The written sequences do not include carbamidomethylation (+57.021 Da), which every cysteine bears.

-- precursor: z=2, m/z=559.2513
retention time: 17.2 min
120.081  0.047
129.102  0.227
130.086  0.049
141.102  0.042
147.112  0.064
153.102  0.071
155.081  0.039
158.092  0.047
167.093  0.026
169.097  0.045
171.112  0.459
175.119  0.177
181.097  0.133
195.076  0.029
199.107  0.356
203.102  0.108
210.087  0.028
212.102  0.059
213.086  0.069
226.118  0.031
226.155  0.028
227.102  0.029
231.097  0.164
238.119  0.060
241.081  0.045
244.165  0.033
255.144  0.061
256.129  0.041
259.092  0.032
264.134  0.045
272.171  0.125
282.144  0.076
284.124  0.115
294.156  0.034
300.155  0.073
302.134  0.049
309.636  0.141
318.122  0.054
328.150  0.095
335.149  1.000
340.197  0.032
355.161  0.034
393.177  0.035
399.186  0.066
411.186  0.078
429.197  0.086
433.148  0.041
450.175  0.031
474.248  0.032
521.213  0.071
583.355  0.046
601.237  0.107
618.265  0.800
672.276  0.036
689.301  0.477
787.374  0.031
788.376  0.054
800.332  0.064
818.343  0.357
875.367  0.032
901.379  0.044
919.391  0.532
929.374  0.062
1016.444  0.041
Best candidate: TPTEAPADCR
Match confidence: 0.99
Next best: none
Formula: C44H72N14O18S | Intensity explained: 80% | Cleavages seen: 9 of 9 | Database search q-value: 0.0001 | Organism: Homo sapiens | Precursor neutral mass: 1116.488 Da
Interpreted peaks: 335.149 (y2+), 618.265 (y5+), 919.391 (y8+), 689.301 (y6+), 171.112 (a2+), 818.343 (y7+), 199.107 (b2+), 175.119 (y1+), 231.097 (internal-TE), 309.636 (y5++), 181.097 (b2-H2O+), 284.124 (internal-PAD), 203.102 (internal-TE-CO), 601.237 (y5-NH3+), 328.150 (internal-PTE), 429.197 (b4+), 411.186 (b4-H2O+), 282.144 (b3-H2O+), 300.155 (b3+), 521.213 (y4+), 213.086 (internal-TE-H2O), 399.186 (internal-PTEA), 800.332 (y7-H2O+), 318.122 (y2-NH3+), 302.134 (internal-TEA), 158.092 (y1-NH3+), 169.097 (internal-AP), 901.379 (y8-H2O+), 141.102 (internal-AP-CO), 1016.444 (y9+), 433.148 (y3-NH3+), 672.276 (y6-NH3+), 355.161 (internal-APAD), 450.175 (y3+)

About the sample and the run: Sample: Homo sapiens. Sample conditions: strain: OCI-AML5; material: cells. Digestion was done with trypsin. The peptide ions were fragmented by HCD; the mass spectrometer was Q Exactive HF.